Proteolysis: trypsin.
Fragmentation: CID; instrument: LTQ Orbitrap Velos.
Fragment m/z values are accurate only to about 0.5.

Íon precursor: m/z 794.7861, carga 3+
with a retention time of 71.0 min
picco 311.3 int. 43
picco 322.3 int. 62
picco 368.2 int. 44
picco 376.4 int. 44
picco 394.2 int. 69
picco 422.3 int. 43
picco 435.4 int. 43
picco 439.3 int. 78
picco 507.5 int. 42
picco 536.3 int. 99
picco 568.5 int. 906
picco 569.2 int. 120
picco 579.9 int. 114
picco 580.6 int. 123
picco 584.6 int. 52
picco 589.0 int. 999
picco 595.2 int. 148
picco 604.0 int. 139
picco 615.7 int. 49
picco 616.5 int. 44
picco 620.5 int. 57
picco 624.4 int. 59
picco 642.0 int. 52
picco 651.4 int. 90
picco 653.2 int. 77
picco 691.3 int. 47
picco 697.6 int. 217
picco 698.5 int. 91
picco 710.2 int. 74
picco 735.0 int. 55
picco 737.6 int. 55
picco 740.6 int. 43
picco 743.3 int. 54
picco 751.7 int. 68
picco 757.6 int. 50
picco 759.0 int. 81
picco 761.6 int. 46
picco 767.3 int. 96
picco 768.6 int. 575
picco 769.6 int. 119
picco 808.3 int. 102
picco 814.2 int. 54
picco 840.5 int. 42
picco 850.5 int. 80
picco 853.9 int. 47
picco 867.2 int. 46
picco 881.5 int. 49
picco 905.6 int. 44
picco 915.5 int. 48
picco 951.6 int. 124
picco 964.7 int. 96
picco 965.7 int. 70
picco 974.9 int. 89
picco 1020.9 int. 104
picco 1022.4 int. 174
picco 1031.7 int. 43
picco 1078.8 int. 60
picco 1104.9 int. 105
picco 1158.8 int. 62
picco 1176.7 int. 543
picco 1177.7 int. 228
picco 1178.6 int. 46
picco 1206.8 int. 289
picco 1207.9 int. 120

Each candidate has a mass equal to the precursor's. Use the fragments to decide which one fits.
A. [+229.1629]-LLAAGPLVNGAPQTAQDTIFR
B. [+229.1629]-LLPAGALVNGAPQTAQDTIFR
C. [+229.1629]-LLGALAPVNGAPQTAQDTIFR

Answer: C
Counting the matched b and y ions gives 16 for A, 17 for B and 20 for C.

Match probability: 0.99
Marked peaks: 322.3 -> y2, 435.4 -> y3, 536.3 -> y4, 568.5 -> b10²⁺, 579.9 -> y10-H2O²⁺, 584.6 -> b4, 589.0 -> y10²⁺, 595.2 -> b11-H2O²⁺, 604.0 -> b11²⁺, 624.4 -> y11²⁺, 651.4 -> y5, 697.6 -> b5, 698.5 -> b5 isotope, 740.6 -> a6, 761.6 -> y6-H2O, 767.3 -> b14²⁺, 768.6 -> b6, 769.6 -> b6 isotope, 808.3 -> y15²⁺, 850.5 -> y7, 951.6 -> y8, 964.7 -> b8, 974.9 -> b18²⁺, 1020.9 -> y20²⁺, 1022.4 -> b19-H2O²⁺, 1078.8 -> b9, 1104.9 -> b20²⁺, 1176.7 -> y10, 1177.7 -> y10 isotope, 1206.8 -> b11, 1207.9 -> b11 isotope